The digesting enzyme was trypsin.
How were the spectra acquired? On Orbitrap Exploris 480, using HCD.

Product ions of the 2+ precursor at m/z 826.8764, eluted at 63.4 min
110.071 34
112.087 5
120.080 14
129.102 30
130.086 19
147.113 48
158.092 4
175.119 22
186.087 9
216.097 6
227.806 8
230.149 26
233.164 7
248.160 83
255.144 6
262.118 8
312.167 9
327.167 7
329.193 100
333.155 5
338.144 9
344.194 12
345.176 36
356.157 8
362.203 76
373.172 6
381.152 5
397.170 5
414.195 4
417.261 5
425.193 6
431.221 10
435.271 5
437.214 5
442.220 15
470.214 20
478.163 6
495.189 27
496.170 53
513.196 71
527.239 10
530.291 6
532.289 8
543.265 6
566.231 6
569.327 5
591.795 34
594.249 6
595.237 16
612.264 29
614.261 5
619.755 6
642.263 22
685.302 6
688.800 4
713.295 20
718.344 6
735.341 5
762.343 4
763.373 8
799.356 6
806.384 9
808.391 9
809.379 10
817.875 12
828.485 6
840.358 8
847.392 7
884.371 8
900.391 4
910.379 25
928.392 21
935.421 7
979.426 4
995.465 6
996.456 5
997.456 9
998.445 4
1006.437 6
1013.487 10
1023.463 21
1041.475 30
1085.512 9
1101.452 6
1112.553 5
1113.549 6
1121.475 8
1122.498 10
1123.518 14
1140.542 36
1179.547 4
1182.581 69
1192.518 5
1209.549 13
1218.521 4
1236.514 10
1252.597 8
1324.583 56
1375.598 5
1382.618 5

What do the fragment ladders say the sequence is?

The neutral mass of the precursor (m/z 826.8764, 2+) is 1651.738 Da.

With water plus a proton (19.018) as the starting point, the y ladder from the C-terminus reads:
y1 147.113: +128.095 = K
y2 248.160: +101.047 = T
y3 362.203: +114.043 = N
y4 513.196: +150.993 = C(+47.98)
y5 612.264: +99.068 = V
Mass difference, last y ion to MH+: 1040.48 = a stretch of undetermined residues

b series (read from the N-terminus; start 1.007, a proton):
b2 262.118: +261.111 = a gap consistent with F + N
b3 333.155: +71.037 = A
b4 470.214: +137.059 = H
b5 527.239: +57.025 = G
b6 642.263: +115.024 = D
b7 713.295: +71.032 = A
b9 928.392: +215.097 = a gap consistent with N + T, or Q + S
b10 1041.475: +113.083 = L/I
b11 1140.542: +99.067 = V

These singly charged ions give only part of the sequence: [261.111 Da]AHGDA[215.097 Da]LVC(+47.98)NTK. Any L could be I.

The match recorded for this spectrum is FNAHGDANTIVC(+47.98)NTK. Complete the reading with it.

The gap of 261.111 is FN, calculated 261.111.
The gap of 215.097 is NT, calculated 215.091.
Whole peptide: calculated 1651.726 Da, measured 1651.738.

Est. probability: 90%
Peaks accounted for: 147.113 is y1 | 248.160 is y2 | 362.203 is y3 | 513.196 is y4 | 612.264 is y5 | 262.118 is b2 | 333.155 is b3 | 470.214 is b4 | 527.239 is b5 | 642.263 is b6 | 713.295 is b7 | 928.392 is b9 | 1041.475 is b10 | 1140.542 is b11 | 129.102 is y1-H2O | 130.086 is y1-NH3 | 230.149 is y2-H2O | 344.194 is y3-H2O | 345.176 is y3-NH3 | 495.189 is y4-H2O | 496.170 is y4-NH3 | 594.249 is y5-H2O | 595.237 is y5-NH3 | 808.391 is y7-H2O | 910.379 is b9-H2O | 1023.463 is b10-H2O | 1123.518 is b11-NH3 | 442.220 is a4 | 685.302 is a7 | 900.391 is a9 | 1112.553 is a11 | 158.092 is internal-NA-CO | 186.087 is internal-NA | 216.097 is internal-NT | 381.152 is internal-AHGD | 110.071 is immonium H | 120.080 is immonium F | 1113.549 is a11 13C